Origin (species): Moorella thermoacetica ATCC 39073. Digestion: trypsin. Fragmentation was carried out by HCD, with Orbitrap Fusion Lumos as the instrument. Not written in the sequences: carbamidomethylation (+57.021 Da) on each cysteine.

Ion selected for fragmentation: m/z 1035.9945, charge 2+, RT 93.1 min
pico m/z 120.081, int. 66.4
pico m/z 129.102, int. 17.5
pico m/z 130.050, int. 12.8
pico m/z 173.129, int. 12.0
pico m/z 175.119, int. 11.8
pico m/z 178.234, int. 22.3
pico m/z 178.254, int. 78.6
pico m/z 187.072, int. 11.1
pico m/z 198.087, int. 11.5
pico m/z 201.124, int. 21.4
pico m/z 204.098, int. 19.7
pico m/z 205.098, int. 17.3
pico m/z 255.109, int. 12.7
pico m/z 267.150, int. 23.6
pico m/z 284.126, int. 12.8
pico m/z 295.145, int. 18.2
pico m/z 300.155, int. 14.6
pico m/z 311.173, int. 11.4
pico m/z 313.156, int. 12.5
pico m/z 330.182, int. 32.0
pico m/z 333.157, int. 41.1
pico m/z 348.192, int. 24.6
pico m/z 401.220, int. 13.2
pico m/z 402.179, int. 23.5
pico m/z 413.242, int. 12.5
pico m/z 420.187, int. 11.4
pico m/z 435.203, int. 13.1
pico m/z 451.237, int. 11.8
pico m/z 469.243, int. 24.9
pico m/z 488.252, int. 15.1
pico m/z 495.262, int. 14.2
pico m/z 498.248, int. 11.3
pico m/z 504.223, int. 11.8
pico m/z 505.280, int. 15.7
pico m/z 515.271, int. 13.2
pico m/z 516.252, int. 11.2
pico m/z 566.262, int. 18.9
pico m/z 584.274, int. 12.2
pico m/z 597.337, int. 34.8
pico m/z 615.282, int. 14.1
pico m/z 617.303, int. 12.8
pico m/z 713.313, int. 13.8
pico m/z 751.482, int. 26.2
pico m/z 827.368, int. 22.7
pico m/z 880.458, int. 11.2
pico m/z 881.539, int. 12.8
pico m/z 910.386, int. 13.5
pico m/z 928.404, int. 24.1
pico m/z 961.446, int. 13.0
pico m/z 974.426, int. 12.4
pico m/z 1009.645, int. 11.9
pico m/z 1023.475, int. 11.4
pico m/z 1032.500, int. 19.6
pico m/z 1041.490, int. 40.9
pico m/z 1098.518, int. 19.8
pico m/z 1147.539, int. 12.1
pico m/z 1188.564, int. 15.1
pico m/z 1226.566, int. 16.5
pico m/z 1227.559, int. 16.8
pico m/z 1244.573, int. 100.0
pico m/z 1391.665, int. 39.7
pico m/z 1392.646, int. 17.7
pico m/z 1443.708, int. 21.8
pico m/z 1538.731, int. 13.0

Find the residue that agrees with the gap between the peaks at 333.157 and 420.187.
The peaks are 87.030 apart, matching serine (S) with residue mass 87.032.

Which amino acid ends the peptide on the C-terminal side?
Glutamine [Q].

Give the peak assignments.
204.098 [y(2) +GQ] | 961.446 [y(9)] | 1032.500 [y(10) +A] | 1147.539 [y(11) +D] | 1244.573 [y(12) +P] | 1391.665 [y(13) +F] | 1538.731 [y(14) +F] | 205.098 [b(2) +FG] | 333.157 [b(3) +Q] | 420.187 [b(4) +S] | 827.368 [b(15)^2] | 130.050 [y(1)-NH3] | 187.072 [y(2)-NH3] | 300.155 [y(3)-NH3] | 1226.566 [y(12)-H2O] | 1227.559 [y(12)-NH3] | 402.179 [b(4)-H2O] | 515.271 [b(5)-H2O] | 516.252 [b(5)-NH3] | 1392.646 [b(13)-H2O] | 284.126 [internal PDA] | 330.182 [internal SLF-H2O] | 348.192 [internal SLF] | 469.243 [internal PDAGK] | 495.262 [internal SLFF] | 505.280 [internal LFFP] | 120.081 [immonium F]

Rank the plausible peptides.
FGQSLFFPDAGKDENTLGQ - 99%

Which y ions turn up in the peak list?
y2, y9, y10, y11, y12, y13 and y14.